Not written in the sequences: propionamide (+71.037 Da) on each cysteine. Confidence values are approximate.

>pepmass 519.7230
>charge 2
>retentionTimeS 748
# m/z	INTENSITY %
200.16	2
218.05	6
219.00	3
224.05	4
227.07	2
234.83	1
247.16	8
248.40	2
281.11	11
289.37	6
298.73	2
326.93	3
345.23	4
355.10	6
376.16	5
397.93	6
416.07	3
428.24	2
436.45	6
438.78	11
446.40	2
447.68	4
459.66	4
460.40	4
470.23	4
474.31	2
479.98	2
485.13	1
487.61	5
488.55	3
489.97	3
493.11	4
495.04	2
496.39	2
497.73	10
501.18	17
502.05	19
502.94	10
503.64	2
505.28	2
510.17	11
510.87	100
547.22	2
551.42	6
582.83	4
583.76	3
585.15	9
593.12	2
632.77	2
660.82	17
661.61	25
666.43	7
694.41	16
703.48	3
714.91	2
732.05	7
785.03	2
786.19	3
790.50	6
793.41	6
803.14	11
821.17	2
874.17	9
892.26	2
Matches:
#1 EDQDDFAAK (prob. 99%)
Elemental formula: C43H63N11O19; Monoisotopic mass: 1037.4302 Da; Error: +1.2 ppm; Source protein: Acetyl-CoA acetyltransferase (CPZ25_015195, A0A4V1GMA6); Protein positions: 174-182; Neutral mass: 1037.431 Da; Stretches of unproven order: E1-Q3, A7-K9
Interpreted peaks:
* 289.37 = y3+
* 345.23 = a3+
* 355.10 = b3-H2O+
* 436.45 = y4+
* 470.23 = b4-H2O+
* 510.87 = precursor-H2O++
* 551.42 = y5+
* 585.15 = b5-H2O+
* 666.43 = y6+

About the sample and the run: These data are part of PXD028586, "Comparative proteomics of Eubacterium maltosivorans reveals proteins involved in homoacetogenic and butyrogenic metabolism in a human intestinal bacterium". Source organism: Eubacterium maltosivorans. Eubacterium maltosivorans, a human intestinal acetogen, was grown on lactate plus acetate, on H2/CO2, or on glucose to find proteins involved in lactate use and in the Wood-Ljungdahl pathway. Cell proteomes from each growth condition (three biological replicates each) were compared. Proteolytic enzyme: trypsin. These are CID spectra acquired on LTQ Orbitrap. Expect fragment mass errors of up to 0.5 m/z.